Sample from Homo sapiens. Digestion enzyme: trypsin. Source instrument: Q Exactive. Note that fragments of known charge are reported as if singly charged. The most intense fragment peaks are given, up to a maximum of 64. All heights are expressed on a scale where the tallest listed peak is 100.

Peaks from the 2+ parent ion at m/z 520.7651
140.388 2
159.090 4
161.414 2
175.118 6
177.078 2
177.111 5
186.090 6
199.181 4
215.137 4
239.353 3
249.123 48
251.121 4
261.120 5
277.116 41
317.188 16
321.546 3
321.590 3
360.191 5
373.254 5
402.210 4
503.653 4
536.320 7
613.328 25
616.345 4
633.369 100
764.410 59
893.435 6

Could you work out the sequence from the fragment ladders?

The neutral mass is 1039.516 Da for the 2+ precursor at m/z 520.7651.

y ladder from the C-terminus, baseline water + proton = 19.018:
y1 175.118: +156.100 = R
y3 373.254: +198.136 = perhaps V + V
y4 536.320: +163.066 = Y
y5 633.369: +97.049 = P
y6 764.410: +131.041 = M
Subtracting the last y ion from MH+: 276.11 = tentatively E + F, order unknown

That gives <gap 276.11>MPY<gap 198.136>R; these steps do not settle the rest.

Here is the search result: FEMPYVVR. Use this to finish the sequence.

The gap of 276.11 is FE, calculated 276.111.
The gap of 198.136 is VV, calculated 198.137.
Calculated mass 1039.516 Da; observed 1039.516 Da.

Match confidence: almost certain, 99%
Assignments: 175.118 -> y1, 373.254 -> y3, 536.320 -> y4, 633.369 -> y5, 317.188 -> y5++, 764.410 -> y6, 277.116 -> b2, 616.345 -> y5-NH3, 249.123 -> a2, 261.120 -> internal PY, 360.191 -> internal PYV